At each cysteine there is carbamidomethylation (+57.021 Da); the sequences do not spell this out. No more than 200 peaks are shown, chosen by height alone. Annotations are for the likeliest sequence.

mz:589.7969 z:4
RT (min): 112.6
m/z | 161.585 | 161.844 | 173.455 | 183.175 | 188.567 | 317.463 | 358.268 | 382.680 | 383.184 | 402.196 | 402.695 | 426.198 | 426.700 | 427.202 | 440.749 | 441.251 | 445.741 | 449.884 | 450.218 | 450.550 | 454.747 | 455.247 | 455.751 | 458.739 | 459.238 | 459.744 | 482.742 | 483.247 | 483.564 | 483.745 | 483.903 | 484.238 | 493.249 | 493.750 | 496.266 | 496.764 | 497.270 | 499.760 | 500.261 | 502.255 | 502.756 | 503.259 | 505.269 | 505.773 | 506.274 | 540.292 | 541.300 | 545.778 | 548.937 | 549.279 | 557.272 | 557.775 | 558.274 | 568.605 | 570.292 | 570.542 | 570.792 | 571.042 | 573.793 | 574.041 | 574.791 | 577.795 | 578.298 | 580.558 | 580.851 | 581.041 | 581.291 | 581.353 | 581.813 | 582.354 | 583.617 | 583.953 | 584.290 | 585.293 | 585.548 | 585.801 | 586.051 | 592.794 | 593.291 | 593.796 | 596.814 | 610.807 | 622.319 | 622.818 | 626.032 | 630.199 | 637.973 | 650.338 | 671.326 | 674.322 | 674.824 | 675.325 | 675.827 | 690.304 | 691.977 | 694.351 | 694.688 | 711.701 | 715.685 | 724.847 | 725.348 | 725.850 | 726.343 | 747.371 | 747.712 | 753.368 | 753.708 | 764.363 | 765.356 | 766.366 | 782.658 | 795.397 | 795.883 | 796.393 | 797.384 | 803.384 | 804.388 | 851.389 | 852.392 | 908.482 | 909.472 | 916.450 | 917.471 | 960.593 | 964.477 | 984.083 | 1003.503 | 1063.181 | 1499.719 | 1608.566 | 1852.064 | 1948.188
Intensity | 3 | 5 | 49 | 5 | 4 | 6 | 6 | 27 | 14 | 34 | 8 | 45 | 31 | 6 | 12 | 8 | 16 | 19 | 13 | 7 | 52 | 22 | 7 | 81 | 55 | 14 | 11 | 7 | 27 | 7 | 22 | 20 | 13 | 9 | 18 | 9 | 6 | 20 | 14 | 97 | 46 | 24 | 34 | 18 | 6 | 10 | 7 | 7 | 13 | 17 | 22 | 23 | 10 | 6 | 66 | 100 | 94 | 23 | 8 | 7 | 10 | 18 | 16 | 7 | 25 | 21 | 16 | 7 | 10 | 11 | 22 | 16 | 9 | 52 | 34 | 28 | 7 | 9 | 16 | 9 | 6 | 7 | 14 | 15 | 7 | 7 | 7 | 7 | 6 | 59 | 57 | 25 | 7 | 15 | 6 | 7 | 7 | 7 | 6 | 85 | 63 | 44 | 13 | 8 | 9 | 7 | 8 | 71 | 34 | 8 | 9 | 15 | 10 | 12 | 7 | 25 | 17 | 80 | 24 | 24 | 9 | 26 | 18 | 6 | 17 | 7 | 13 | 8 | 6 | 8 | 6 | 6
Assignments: 540.292 is y4, 499.760 is y8²⁺, 557.272 is y9²⁺ +D, 592.794 is y10²⁺ +A, 674.322 is y11²⁺ +Y, 449.884 is y11³⁺, 724.847 is y12²⁺ +T, 483.564 is y12³⁺, 593.291 is y15³⁺ +DTL, 694.351 is b6, 795.397 is b7 +T, 908.482 is b8 +L, 454.747 is b8²⁺, 505.269 is b9²⁺ +T, 622.319 is b11²⁺ +YA, 753.368 is y6-NH3, 445.741 is b8-H2O²⁺, 496.266 is b9-H2O²⁺, 577.795 is b10-H2O²⁺, 671.326 is b12-NH3²⁺, 585.293 is precursor-H2O⁴⁺, 450.218 is y11³⁺ iso1, 450.550 is y11³⁺ iso2, 455.247 is b8²⁺ iso1, 455.751 is b8²⁺ iso2, 483.903 is y12³⁺ iso1, 484.238 is y12³⁺ iso2, 496.764 is b9-H2O²⁺ iso1, 497.270 is b9-H2O²⁺ iso2, 500.261 is y8²⁺ iso1, 505.773 is b9²⁺ iso1, 506.274 is b9²⁺ iso2, 541.300 is y4 iso1, 557.775 is y9²⁺ iso1, 558.274 is y9²⁺ iso2, 578.298 is b10-H2O²⁺ iso1, 585.548 is precursor-H2O⁴⁺ iso1, 585.801 is precursor-H2O⁴⁺ iso2, 586.051 is precursor-H2O⁴⁺ iso3, 622.818 is b11²⁺ iso1, 674.824 is y11²⁺ iso1, 675.325 is y11²⁺ iso2, 675.827 is y11²⁺ iso3, 725.348 is y12²⁺ iso1, 725.850 is y12²⁺ iso2
Match: VPRPEDTLTYADLDMVHLS(fo)R
Confidence in the match: very weak, 35%
Precursor neutral mass: 2355.158 Da

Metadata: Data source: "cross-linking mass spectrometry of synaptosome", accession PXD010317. Sample species: Mus musculus. Cross-linking mass spectrometry with the MS-cleavable cross-linker DSSO was used to map protein-protein interactions and complex architecture in synaptosome and microsome fractions from mouse hippocampus and cerebellum. Each preparation was fractionated by strong cation exchange and the later, higher-charged fractions were analysed by LC-MS. Recorded for this sample: run type: fraction series; strain: C57BL/6; material: cerebellum; extract: synaptosome fraction; treatment: DSSO cross-linking; fraction: SCX fraction 17. The sample was digested using trypsin. Acquired on LTQ Orbitrap Elite with CID.